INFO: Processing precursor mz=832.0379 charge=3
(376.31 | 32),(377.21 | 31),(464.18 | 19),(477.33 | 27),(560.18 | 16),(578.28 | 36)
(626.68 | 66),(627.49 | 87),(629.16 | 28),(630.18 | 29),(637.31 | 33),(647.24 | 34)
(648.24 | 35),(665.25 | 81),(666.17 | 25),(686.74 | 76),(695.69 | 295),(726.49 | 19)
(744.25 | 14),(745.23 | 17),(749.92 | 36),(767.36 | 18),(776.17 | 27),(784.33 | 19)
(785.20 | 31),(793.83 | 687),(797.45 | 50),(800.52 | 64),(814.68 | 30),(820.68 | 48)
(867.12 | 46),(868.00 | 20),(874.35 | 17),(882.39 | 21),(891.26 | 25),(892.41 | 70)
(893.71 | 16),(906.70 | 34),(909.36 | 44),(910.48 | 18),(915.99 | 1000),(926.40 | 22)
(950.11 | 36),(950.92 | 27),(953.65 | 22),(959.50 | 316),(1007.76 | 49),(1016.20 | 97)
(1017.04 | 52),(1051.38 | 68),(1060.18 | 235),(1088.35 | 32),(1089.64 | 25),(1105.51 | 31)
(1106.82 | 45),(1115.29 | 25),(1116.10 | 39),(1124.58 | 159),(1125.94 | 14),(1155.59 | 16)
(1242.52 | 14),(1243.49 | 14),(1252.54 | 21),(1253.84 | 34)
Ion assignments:
  376.31 y1 +K(+229.16)
  477.33 y2 +T
  797.45 y4 +C(+57.02)C(+57.02)
  926.40 y5 +E
  1252.54 y9
  695.69 y10 2+ +H
  793.83 y12 2+ +PV
  867.12 y13 2+ +F
  1016.20 y16 2+ +NSP
  665.25 b6
  909.36 b8 +PF
  1105.51 b10 +PV
  1242.52 b11 +H
  1060.18 b19 2+
  647.24 b6-H2O
  648.24 b6-NH3
  892.41 b8-NH3
  666.17 b6 isotope
  910.48 b8 isotope
First choice: SC(+57.02)ESNSPFPVHPGTAEC(+57.02)C(+57.02)TK(+229.16) (very strong, 99%)
Elemental formula: C100[13C]4H161N28[15N]O36S3
Error: -0.3 ppm
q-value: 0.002
Protein match: Vitamin D-binding protein (GC, P02774)
Protein positions: 95-114

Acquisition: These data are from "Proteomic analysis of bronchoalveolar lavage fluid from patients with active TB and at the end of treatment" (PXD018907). The sample originates from Homo sapiens. The sample: material: bronchoalveolar lavage fluid supernatant; mixed groups: active TB pretreatment and end of treatment in one TMT set; extract: albumin and IgG depleted, C18 StageTip fractionated peptides; fraction: fraction 2. For digestion, trypsin was used. MS instrument: Orbitrap Fusion Lumos | fragmentation: CID. Fragment m/z values are accurate only to about 0.5.